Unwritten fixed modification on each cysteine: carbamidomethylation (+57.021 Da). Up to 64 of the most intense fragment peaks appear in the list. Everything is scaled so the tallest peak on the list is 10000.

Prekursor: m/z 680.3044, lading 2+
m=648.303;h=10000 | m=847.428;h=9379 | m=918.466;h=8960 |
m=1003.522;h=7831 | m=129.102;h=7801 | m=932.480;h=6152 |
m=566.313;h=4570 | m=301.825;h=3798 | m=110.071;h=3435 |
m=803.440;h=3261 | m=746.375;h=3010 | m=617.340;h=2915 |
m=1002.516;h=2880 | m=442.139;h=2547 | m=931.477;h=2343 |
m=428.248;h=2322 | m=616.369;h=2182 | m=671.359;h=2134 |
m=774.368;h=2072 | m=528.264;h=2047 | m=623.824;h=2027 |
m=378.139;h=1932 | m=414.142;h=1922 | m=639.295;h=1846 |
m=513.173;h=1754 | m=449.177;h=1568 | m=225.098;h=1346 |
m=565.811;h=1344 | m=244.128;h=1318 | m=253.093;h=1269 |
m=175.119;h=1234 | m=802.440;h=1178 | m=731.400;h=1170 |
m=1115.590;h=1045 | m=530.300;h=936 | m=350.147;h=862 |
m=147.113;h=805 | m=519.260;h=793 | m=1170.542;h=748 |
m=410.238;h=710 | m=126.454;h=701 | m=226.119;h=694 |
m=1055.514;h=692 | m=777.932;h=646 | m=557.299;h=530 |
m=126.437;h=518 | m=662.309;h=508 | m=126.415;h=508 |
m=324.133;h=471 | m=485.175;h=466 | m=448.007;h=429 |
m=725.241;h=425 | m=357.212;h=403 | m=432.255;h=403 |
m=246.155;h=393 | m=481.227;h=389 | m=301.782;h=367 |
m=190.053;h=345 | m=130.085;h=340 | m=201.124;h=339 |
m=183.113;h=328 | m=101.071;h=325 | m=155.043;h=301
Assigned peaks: 175.119 y1, 530.300 y5, 617.340 y6, 746.375 y7, 847.428 y8, 918.466 y9, 1055.514 y10, 528.264 y10²⁺, 1170.542 y11, 190.053 b1, 442.139 b3, 513.173 b4, 519.260 y10-H2O²⁺, 378.139 b3-CH4SO, 449.177 b4-CH4SO, 414.142 a3, 648.303 p-CH4SO²⁺, 101.071 imm. Q, 110.071 imm. H
Matches:
#1 [Acetyl]-M[Oxidation]DHATESGAQVR	secure
Chemical formula: C53H86N18O22S
Share of listed intensity explained: 43%
Bond coverage: 8 of 11
From protein: Ribosome biogenesis protein YTM1 (YTM1, A0A8S9A3C4)
Position in protein: 1-12
Organism: Sordaria macrospora
Observed mass: 1358.594 Da
Stretches of unproven order: G8-V11
Probably co-isolated: LDKAEADAIREK (2+, m/z 679.87): 147.113 y1, 357.212 b3, 428.248 b4, 432.255 y3, 731.400 y6, 802.440 y7, 931.477 y8, 1002.516 y9

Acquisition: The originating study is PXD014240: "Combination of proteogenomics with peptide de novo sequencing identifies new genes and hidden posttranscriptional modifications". Sample origin: Sordaria macrospora. Proteins were digested with trypsin.